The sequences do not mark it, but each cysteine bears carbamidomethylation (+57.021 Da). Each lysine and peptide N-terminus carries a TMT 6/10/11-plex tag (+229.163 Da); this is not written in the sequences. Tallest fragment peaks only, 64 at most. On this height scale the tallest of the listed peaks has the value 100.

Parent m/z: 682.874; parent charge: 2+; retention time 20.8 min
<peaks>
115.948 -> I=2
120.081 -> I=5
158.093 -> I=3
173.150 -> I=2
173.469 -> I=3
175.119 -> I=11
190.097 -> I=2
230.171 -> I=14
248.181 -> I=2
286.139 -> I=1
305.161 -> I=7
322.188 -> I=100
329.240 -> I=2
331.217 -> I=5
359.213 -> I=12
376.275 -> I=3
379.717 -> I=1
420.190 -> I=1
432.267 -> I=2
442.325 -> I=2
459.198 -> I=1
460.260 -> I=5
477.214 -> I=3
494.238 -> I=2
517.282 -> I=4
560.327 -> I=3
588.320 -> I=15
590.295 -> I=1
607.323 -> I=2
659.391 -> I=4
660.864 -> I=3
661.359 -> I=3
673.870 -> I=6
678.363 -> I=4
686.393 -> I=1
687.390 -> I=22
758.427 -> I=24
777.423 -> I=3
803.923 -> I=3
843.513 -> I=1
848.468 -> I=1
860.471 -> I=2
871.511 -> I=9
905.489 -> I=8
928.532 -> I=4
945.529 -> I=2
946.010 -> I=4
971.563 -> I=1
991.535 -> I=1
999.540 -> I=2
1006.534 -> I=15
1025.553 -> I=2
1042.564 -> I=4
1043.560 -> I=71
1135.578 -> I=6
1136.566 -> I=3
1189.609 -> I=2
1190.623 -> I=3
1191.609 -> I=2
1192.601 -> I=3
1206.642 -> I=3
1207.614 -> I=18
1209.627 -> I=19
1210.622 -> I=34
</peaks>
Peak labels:
175.119 y(1) +R
322.188 y(2) +F
494.238 y(4) +GD
607.323 y(5) +L
678.363 y(6) +A
777.423 y(7) +V
848.468 y(8) +A
905.489 y(9) +G
1006.534 y(10) +T
359.213 b(1) +E
460.260 b(2) +T
517.282 b(3) +G
588.320 b(4) +A
687.390 b(5) +V
758.427 b(6) +A
871.511 b(7) +L
928.532 b(8) +G
1043.560 b(9) +D
1190.623 b(10) +F
158.093 y(1)-NH3
305.161 y(2)-NH3
420.190 y(3)-NH3
477.214 y(4)-NH3
590.295 y(5)-NH3
1025.553 b(9)-H2O
331.217 a(1)
432.267 a(2)
560.327 a(4)
659.391 a(5)
843.513 a(7)
673.870 prec-H2O++
286.139 internal LGD
120.081 imm(F)
230.171 tag ion
Peptide: ETGAVALGDFR
Est. probability: 0.99
Close rivals: -
Modifications: only the fixed ones
Monoisotopic mass: 1363.7299 Da
Cleavages seen: 10 of 10
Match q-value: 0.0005
Protein match: Protein kinase domain-containing protein (CHLRE_12g507750v5, A0A2K3D2U5)
Residues: 184-194
Protein's organism: Chlamydomonas reinhardtii
Neutral mass: 1363.733 Da
Residues the ladder does not order: none

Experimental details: The sample is from Chlamydomonas reinhardtii. Sample conditions: material: extracellular vesicles from culture medium. The digesting enzyme was trypsin. Peptides were fragmented with HCD and the spectra were recorded on Orbitrap Fusion.